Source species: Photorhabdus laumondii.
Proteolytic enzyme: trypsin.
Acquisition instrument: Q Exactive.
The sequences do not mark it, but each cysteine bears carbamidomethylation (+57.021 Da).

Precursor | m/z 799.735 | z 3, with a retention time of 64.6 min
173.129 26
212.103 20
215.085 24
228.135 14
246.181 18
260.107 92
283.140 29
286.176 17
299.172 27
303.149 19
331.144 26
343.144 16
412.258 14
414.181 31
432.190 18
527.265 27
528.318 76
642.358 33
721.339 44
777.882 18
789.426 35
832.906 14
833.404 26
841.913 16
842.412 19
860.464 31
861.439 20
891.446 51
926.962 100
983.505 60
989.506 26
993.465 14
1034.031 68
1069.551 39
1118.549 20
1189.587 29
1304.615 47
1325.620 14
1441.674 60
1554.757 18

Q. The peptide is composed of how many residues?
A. Residue count: 23.

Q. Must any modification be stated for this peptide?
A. No modification to report.

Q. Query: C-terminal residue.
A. The residue is lysine (K).

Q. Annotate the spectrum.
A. 212.103 = int. NP, 228.135 = int. VQ, 246.181 = y2+, 260.107 = b3+, 283.140 = int. PNA, 286.176 = int. ATL, 299.172 = int. AVQ, 303.149 = a4+, 331.144 = b4+, 412.258 = int. LAVQ, 414.181 = b5-H2O+, 432.190 = b5+, 527.265 = b6-H2O+, 528.318 = y5+, 642.358 = y6+, 721.339 = y13++, 777.882 = y14++, 789.426 = y7+, 832.906 = y15-H2O++, 833.404 = y15-NH3++, 841.913 = y15++, 842.412 = y15++ isotope, 860.464 = y8+, 891.446 = y16++, 926.962 = y17++, 983.505 = y18++, 989.506 = y9+, 1034.031 = y19++, 1069.551 = y20++, 1118.549 = y10+, 1189.587 = y11+, 1304.615 = y12+, 1441.674 = y13+, 1554.757 = y14+

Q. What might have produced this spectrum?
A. AGMATLAVQIHDAEEAFNPNAVK, 0.99

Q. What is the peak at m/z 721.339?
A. The peak at m/z 721.339 comes from y13++, that is, the last 13 residues (HDAEEAFNPNAVK), charge 2+.